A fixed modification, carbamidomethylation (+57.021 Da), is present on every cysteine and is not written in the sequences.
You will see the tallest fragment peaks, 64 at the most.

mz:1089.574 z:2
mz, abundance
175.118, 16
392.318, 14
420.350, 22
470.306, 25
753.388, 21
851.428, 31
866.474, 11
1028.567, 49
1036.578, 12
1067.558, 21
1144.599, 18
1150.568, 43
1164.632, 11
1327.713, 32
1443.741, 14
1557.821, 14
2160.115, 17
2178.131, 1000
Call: TLWTVLDAIDQMWLPVVR, carrying a sodium ion in place of a proton (+21.982 Da) at an undetermined site (confidence 0.40)
Precursor neutral mass: 2177.133 Da
Ions assigned: 175.118 (y1), 470.306 (y4), 851.428 (b7), 1028.567 (y8), 1150.568 (b10), 1327.713 (y11), 2178.131 (precursor)

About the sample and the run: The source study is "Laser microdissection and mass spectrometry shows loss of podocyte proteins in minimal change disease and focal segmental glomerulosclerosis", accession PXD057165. This sample is of Homo sapiens origin. Sample details: material: kidney glomeruli (laser-microdissected, FFPE biopsy); clinical group: membranous nephropathy. The protease used was trypsin. Instrument for these spectra: Q Exactive.